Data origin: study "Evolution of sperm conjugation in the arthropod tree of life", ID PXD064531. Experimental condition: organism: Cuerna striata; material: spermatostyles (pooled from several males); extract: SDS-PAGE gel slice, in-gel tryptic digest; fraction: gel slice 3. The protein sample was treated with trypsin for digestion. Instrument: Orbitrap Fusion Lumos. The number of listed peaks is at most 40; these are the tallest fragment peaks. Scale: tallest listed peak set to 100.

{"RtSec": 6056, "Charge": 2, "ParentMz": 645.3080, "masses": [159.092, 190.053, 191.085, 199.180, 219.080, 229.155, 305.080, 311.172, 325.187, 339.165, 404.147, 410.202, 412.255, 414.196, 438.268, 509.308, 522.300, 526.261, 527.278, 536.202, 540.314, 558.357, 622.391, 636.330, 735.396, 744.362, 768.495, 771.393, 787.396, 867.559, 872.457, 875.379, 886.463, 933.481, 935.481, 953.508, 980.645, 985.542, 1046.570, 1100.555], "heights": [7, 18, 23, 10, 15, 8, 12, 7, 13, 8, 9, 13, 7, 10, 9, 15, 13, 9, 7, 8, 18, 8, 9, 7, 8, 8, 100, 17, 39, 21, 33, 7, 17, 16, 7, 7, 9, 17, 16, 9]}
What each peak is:
- 159.092: Imm-W
- 190.053: b_1
- 305.080: b_2
- 404.147: b_3
- 526.261: PEWL internal
- 787.396: y_6
- 886.463: y_7
- 1100.555: y_9
Possible sequences:
1) [Acetyl]-M[Oxidation]DVVPEWLDK (0.90)
Elemental formula: C58H88N12O19S; Monoisotopic mass: 1288.6009 Da; Bond coverage: 4 of 9; Precursor neutral mass: 1288.601 Da
Likely also present: QAGVAIPTSQLVPLNIAIK (3+, m/z 645.05): b_6 540.314, y_5 558.357, y_7 768.495, y_8 867.559, b_10 953.508, y_9 980.645